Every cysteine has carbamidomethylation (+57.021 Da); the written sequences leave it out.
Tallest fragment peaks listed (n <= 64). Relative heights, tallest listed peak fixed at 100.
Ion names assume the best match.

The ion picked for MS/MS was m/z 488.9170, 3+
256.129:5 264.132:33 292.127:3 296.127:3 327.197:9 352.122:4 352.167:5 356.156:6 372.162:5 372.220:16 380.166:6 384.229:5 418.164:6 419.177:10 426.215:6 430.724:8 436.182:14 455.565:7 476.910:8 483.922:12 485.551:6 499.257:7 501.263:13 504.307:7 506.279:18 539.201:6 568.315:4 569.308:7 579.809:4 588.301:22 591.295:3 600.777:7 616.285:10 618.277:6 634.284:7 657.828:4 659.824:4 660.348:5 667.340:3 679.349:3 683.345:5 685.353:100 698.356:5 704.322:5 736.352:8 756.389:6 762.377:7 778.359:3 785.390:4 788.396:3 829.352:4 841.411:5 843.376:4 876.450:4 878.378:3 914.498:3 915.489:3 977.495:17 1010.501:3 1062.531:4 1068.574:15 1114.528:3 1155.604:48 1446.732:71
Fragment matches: 501.263 = y5 | 588.301 = y6 | 685.353 = y7 | 914.498 = y9 | 506.279 = y10^2 | 1068.574 = y11 | 1155.604 = y12 | 659.824 = b14^2 | 667.340 = y7-H2O | 292.127 = b3-H2O | 436.182 = b5-H2O | 634.284 = b7-H2O | 762.377 = b8-H2O | 256.129 = int(GPT)
Peptide candidates:
- [Gln->pyro-Glu]-QTPSGPTKPSEGPAK 99%
Monoisotopic mass: 1463.7256 Da
Precursor mass error: +2.4 ppm
Matched intensity: 40%
Cleavages seen: 8 of 14
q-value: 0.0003
Protein: Leiomodin-1 (LMOD1, P29536)
Stretches of unproven order: Q1-P3, T7-K8, E11-A14

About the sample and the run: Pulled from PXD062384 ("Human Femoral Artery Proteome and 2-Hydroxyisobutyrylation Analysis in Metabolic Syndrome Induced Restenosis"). Sample source (organism): Homo sapiens. Peptides were produced with trypsin as the protease. The instrument was timsTOF Pro. Fragments with a clear isotope pattern were recalculated as singly charged ions.